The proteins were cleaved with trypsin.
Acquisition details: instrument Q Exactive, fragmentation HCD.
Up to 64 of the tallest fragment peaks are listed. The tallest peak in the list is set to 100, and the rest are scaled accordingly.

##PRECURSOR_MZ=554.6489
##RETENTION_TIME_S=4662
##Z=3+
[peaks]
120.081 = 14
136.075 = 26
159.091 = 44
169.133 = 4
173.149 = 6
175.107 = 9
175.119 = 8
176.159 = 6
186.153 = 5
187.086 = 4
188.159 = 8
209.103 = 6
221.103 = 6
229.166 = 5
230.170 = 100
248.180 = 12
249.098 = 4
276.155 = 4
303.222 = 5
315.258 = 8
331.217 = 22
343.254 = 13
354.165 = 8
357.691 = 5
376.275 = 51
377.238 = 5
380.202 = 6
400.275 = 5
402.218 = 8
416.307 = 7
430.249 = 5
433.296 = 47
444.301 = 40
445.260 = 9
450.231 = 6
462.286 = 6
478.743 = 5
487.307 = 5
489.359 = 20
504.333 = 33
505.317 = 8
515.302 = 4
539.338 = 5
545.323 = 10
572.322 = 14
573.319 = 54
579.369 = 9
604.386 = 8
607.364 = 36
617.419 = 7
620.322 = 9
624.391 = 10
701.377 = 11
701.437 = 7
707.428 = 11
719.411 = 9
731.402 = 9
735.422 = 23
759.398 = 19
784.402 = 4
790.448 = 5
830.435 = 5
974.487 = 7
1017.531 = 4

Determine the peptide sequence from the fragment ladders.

Precursor (3+) at m/z 554.6489: neutral mass 1660.925 Da.

y ladder from the C-terminus, baseline water + proton = 19.018:
y1 376.275: +357.257 = K(+229.16)
y2 433.296: +57.021 = G
y3 504.333: +71.037 = A
y4 617.419: +113.086 = L/I
Step from the last y ion to MH+: 1044.51 = a stretch that the mass alone does not identify

b-ion ladder, read starting at the N-terminus, from a single proton (1.007):
b1 331.217: +330.210 = T with the terminal +229.16
b(n) 445.260: +114.043 = possibly N, or G + G
b(n) 573.319: +128.059 = Q
b(n) 759.398: +186.079 = W
b(n) 830.435: +71.037 = A
b(n) 974.487: +144.052 = maybe G + S; order not shown

From b 974.487, y 617.419 and the neutral mass: 71.03 = A

The steps fix (tmt)-T[114.043 Da]QWA[144.052 Da]ALAGK(tmt), where a mass stands for residues that they leave open. Each L may be isoleucine.

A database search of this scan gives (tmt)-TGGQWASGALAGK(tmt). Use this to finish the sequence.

GG accounts for the 114.043 gap (calc. 114.043).
SG accounts for the 144.052 gap (calc. 144.053).
The whole peptide comes to 1660.930 Da, against 1660.925 measured.

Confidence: high, 99%
Assigned peaks: y1 (376.275) | y2 (433.296) | y3 (504.333) | y4 (617.419) | b1 (331.217) | b3 (445.260) | b4 (573.319) | b5 (759.398) | b6 (830.435) | b8 (974.487) | y3-NH3 (487.307) | a1 (303.222) | a4 (545.323) | a5 (731.402) | imm(W) (159.091) | intact tag (230.170)